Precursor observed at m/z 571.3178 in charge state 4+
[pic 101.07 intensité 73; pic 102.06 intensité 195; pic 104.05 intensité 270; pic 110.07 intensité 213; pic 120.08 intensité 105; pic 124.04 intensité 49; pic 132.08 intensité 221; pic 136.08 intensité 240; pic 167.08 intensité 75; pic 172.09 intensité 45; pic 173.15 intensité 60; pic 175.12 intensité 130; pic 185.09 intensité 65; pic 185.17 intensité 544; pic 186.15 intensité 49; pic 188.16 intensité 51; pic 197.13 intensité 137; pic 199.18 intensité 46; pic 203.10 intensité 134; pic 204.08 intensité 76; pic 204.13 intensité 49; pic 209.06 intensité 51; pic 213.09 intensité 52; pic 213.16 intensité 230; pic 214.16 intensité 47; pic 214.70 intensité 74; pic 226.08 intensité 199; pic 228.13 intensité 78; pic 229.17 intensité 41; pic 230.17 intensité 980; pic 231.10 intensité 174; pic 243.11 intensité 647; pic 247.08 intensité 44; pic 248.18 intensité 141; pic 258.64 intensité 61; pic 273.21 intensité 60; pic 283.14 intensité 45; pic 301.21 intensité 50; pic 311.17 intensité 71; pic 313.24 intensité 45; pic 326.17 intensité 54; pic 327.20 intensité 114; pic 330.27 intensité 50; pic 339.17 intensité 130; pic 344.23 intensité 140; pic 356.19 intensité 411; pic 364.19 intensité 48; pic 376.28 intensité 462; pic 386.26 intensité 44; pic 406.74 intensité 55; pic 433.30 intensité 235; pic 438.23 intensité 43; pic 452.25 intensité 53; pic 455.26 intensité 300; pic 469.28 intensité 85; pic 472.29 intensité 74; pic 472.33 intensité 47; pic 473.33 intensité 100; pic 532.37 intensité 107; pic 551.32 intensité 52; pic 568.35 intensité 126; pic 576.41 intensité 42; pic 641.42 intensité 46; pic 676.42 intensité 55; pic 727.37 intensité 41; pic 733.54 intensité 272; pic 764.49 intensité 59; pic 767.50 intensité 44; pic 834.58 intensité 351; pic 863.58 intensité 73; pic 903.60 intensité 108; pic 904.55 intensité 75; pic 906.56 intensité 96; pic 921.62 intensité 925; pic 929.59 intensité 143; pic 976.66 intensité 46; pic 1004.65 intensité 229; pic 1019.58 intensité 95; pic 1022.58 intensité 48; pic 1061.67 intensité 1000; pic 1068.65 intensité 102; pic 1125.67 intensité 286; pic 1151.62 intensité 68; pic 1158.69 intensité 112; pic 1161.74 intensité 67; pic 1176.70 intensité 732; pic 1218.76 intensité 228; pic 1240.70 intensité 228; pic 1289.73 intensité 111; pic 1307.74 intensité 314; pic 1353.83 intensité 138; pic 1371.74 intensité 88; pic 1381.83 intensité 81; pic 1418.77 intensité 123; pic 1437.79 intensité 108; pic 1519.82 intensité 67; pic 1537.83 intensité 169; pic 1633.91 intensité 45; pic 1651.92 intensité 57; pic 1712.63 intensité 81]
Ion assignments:
1061.67 → y6-CH4SO
230.17 → tag ion
921.62 → y4
1176.70 → y7-CH4SO
185.17 → a2
376.28 → y1
356.19 → internal INQ
834.58 → y3
1307.74 → y8-CH4SO
455.26 → b4
1125.67 → y6
733.54 → y2
104.05 → M immonium
213.16 → b2
1004.65 → y5-CH4SO
1240.70 → y7
102.06 → E immonium
1537.83 → y10-CH4SO
568.35 → b5
327.20 → b3
903.60 → y4-H2O
1068.65 → y5
1371.74 → y8
469.28 → internal INQI
101.07 → Q immonium
551.32 → b5-NH3
438.23 → b4-NH3
Assignment: VINQILTEMDGM[+15.9949]STK[+229.1629]K[+229.1629] [almost certain, 98%]
Elemental formula: C92[13C]8H174N22[15N]2O31S2
Mass error: -0.3 ppm
Share of listed intensity explained: 56%
Backbone bonds with an ion: 12 of 15
Observed mass: 2281.242 Da
Residues the ladder does not order: V1-I2, L6-E8

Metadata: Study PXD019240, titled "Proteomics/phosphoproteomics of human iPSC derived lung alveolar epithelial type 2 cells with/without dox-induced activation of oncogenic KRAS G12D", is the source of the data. The sample is from Homo sapiens. The peptides result from digestion with trypsin. Instrument used: Q Exactive HF-X. Multiply charged fragments may be listed at their singly charged m/z, since the data were charge-deconvoluted.